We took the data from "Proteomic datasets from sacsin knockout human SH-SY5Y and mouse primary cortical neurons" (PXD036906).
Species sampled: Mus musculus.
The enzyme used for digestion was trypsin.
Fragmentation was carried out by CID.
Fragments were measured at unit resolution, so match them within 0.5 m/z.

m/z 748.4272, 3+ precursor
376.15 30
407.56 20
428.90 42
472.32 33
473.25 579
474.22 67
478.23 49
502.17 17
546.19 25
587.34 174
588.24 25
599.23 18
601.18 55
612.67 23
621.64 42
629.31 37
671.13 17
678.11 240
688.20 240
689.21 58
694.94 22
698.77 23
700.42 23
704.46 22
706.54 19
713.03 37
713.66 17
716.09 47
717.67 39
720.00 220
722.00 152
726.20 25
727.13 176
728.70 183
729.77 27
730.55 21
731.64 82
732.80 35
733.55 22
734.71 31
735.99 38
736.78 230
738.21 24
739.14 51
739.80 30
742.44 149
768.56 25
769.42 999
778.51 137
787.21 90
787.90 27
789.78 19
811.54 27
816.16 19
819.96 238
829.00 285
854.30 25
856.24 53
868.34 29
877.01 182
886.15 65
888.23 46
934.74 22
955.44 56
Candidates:
- (tmt)-ASAGIQVVGDDLTVTNPK(tmt) (confidence 0.99)
Modifications: a TMT 6/10/11-plex tag on the N-terminus and a TMT 6/10/11-plex tag on K18 | Chemical formula: C92[13C]8H169N23[15N]2O32 | Error: +1.0 ppm | Cleavages seen: 8 of 17 | Neutral mass: 2242.260 Da | Specificity: one end was not made by the enzyme | Stretches of unproven order: A1-I5, Q6-V8, G9-L12
Fragment matches: b14-H2O++ (769.42); y2 (473.25); b15++ (829.00); b12++ (678.11); y4 (688.20); b15-H2O++ (819.96); b13-H2O++ (720.00); b13++ (728.70); b16-H2O++ (877.01); y3 (587.34); prec-H2O+++ (742.44); b14++ (778.51); y5 (787.21); y2 iso1 (474.22); y4 iso1 (689.21); b8 (955.44); y6 (888.23); b5 (629.31); y1 (376.15); y3 iso1 (588.24)